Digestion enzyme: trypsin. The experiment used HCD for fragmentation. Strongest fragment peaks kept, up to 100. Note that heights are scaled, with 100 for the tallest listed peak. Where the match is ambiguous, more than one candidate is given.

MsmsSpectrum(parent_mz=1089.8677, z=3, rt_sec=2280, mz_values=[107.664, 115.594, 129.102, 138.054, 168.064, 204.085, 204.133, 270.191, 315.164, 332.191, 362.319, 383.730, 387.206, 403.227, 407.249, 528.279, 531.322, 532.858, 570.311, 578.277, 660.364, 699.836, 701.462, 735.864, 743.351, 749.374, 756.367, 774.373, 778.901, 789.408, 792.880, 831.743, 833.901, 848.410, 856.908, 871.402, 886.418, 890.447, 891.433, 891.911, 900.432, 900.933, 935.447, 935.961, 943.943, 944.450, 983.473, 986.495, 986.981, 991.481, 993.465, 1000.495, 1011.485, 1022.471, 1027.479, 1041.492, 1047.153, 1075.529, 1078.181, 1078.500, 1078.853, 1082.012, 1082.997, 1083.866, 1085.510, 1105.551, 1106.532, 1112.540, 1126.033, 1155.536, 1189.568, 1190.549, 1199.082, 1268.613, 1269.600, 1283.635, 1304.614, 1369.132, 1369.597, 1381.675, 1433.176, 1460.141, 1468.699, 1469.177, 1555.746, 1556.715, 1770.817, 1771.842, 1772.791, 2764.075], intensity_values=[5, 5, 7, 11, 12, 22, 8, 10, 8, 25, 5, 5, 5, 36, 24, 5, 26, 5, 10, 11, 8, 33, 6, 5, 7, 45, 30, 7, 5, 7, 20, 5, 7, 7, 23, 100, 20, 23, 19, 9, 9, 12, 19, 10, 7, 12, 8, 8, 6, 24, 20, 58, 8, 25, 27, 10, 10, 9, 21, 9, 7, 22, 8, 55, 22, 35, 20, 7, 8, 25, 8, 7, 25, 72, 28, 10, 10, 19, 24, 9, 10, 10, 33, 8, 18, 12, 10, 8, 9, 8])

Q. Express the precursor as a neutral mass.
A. With 1.00728 as the proton mass, (m/z − 1.00728) × 3 = 3266.581 Da.

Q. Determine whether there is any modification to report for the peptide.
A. Yes, it carries deamidation on N7.

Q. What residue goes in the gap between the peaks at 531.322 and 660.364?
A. The separation is 129.042, consistent with glutamate (E) at residue mass 129.043.

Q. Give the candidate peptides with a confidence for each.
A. RLHYGEN[Deamidated]GVQKDVSQSSIYSQTEEKAQGK
Match confidence: 0.99
Alternative assignments: n/a

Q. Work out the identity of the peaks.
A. y2 (204.133), y3 (332.191), y4 (403.227), y5 (531.322), y6 (660.364), y7 (789.408), y8 (890.447), y10 (1105.551), y11 (1268.613), y12 (1381.675), y13 (1468.699), y14 (1555.746), y16 (1770.817), y17^2 (935.447), y22^2 (1199.082), b2 (270.191), b3 (407.249), b4 (570.311), b6 (756.367), b7 (871.402), b9 (1027.479), b10 (1155.536), b10^2 (578.277), b11 (1283.635), b12^2 (699.836), b13^2 (749.374), b14^2 (792.880), b15^2 (856.908), b16^2 (900.432), b17^2 (943.943), b18^2 (1000.495), b19^2 (1082.012), b21^2 (1189.568), b23^2 (1304.614), b24^2 (1369.132), b25^2 (1433.176), y1-18 (129.102), y3-17 (315.164), y15-17^2 (833.901), y20-17^2 (1112.540), b15-17^2 (848.410), b16-18^2 (891.433), b16-17^2 (891.911), b18-18^2 (991.481), precursor-18^3 (1083.866), b16^2+i (900.933), b17^2+i (944.450)

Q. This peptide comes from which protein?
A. Semenogelin-1 (SEMG1, P04279), residues 297 to 325.

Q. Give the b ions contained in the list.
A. b2, b3, b4, b6, b7, b9, b10, b11, b12, b13, b14, b15, b16, b17, b18, b19, b21, b23, b24 and b25.